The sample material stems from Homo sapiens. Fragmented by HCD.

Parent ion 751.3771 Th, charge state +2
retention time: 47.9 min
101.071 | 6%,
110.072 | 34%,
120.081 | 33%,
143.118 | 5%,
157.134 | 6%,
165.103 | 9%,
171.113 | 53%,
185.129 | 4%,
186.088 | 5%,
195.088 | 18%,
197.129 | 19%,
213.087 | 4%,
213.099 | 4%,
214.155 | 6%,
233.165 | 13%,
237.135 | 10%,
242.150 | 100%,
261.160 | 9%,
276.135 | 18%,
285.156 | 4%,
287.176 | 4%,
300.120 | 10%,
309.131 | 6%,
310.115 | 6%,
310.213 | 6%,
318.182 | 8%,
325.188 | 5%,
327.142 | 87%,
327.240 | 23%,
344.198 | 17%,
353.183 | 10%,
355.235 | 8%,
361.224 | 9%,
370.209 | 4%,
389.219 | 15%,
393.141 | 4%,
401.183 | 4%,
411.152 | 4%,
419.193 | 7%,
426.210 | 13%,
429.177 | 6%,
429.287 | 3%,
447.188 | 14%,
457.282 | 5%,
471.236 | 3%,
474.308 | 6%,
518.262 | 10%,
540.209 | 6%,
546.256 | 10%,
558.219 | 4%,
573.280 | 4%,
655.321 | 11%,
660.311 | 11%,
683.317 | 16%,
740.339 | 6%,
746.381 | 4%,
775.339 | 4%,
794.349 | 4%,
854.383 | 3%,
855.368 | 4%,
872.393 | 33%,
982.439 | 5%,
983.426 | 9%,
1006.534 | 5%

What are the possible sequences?
LGALFQPDSFVHGN
Assignment confidence: 99%

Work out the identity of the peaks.
b(3) 242.15
y(3) 327.14
b(2) 171.11
imm(H) 110.07
imm(F) 120.08
y(8) 872.39
a(4) 327.24
internal HG 195.09
internal FQ 276.14
internal PDSFVH 683.32
internal LFQ 389.22
internal PDSF 447.19
y(4) 426.21
internal LF-28 233.17
y(6) 660.31
internal VH 237.14
internal PDS 300.12
internal PDSFV 546.26
y(9)-17 983.43
internal LF 261.16
b(4) 355.24
y(3)-17 310.12
internal AL-28 157.13
imm(Q) 101.07
y(3)-18 309.13
a(3) 214.16
y(9)-18 982.44
a(2) 143.12
internal PD 213.09
y(5) 573.28
y(8)-17 855.37
y(7) 775.34
internal AL 185.13
internal SFVH 471.24
y(8)-18 854.38

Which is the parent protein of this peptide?
Tubulin beta-1 chain (TUBB1, Q9H4B7), residues 81 to 94.

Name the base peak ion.
The m/z 242.150 peak is b(3), meaning the first 3 residues (LGA), charge 1+.